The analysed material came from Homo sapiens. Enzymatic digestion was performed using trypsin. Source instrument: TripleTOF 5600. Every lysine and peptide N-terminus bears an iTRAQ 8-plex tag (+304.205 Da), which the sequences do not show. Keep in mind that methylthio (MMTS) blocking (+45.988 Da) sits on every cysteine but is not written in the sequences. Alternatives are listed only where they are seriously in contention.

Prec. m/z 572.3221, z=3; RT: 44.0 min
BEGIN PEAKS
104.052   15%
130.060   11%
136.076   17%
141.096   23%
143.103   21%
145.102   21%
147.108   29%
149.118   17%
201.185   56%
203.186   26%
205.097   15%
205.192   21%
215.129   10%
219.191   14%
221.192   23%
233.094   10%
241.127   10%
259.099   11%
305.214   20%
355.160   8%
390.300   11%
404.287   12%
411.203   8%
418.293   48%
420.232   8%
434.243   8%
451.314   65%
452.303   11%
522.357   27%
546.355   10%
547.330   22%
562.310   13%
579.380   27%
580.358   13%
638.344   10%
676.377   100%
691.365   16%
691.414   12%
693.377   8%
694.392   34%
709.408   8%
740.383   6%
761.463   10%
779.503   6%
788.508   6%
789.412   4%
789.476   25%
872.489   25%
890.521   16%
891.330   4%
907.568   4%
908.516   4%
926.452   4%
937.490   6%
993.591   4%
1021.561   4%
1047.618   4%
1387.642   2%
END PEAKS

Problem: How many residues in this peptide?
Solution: Length: 10 residues.

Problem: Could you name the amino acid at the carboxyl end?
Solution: K, that is, lysine.

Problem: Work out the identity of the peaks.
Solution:
451.314	y1 +K
522.357	y2 +A
579.380	y3 +G
694.392	y4 +D
418.293	b1 +L
547.330	b2 +E
676.377	b3 +E
789.476	b4 +L
890.521	b5 +T
1021.561	b6 +M
872.489	b5-H2O
390.300	a1
233.094	TM internal
104.052	Imm-M
305.214	tag ion

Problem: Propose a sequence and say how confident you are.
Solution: LEELTMDGAK
Chance of being right: 99%

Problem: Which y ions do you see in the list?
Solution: y1, y2, y3 and y4.

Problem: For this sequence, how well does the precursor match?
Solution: Referenced to the computed m/z of 572.3217, the error is +0.7 ppm.

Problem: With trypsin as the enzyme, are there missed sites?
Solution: No missed cleavages.

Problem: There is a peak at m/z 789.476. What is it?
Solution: Ion b4 is the peak at m/z 789.476: the first 4 residues (LEEL), charge 1+.